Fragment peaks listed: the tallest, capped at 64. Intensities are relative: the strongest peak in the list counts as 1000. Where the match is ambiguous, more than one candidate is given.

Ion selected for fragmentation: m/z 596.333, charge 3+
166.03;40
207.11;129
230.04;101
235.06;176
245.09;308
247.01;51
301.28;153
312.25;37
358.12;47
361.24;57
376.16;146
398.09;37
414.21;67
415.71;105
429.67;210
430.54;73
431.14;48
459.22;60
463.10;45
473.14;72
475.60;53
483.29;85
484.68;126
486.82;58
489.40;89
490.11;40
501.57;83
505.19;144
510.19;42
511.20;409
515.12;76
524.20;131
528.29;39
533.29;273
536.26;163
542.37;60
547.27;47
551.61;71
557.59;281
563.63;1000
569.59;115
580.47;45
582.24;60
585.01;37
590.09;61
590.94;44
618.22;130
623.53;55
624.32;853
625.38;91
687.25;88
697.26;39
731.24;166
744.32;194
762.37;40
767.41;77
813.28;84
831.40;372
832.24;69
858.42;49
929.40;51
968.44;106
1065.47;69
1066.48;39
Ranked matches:
  [+229.1629]-APIIPHSGS[+79.9663]IEK[+229.1629] [very likely, 90%]
  [+229.1629]-APIIPHS[+79.9663]GSIEK[+229.1629] [long shot, 5%]
The peaks do not settle the modification site.
Modifications: a TMT 6/10/11-plex tag on the N-terminus, phosphorylation on S9 and a TMT 6/10/11-plex tag on K12 | Elemental formula: C72[13C]8H134N17[15N]2O24P | Explained intensity: 61% | Bond coverage: 9 of 11 | From protein: Zinc finger protein 830 (ZNF830, Q96NB3) | Precursor neutral mass: 1785.977 Da | Order taken from the database: A1-P2, P5-H6
What each peak is (best match): 563.63 precursor-H3PO4+++, 624.32 b4, 511.20 b3, 831.40 y6-H3PO4, 533.29 y8-H3PO4++, 429.67 b6++, 744.32 y5-H3PO4 or y11++, 536.26 b9-H3PO4++, 376.16 y1, 505.19 y2, 618.22 y3, 484.68 y7-H3PO4++, 968.44 y7-H3PO4, 625.38 b4 isotope, 687.25 y4-H3PO4, 483.29 a3, 501.57 b8++, 473.14 b7++, 832.24 y6-H3PO4 isotope, 1065.47 y8-H3PO4, 582.24 y8++, 929.40 y6, 858.42 b6, 358.12 y1-H2O, 697.26 b11-H2O++, 398.09 b2

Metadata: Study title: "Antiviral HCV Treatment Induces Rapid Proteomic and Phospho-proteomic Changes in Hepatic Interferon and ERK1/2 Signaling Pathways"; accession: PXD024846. Sample source (organism): Homo sapiens. Recorded for this sample: material: liver biopsy; clinical group: chronic hepatitis C virus infection; treatment: before and after direct-acting antiviral therapy mixed in TMT plex. Acquired on Orbitrap Fusion. Fragment m/z values are accurate only to about 0.5.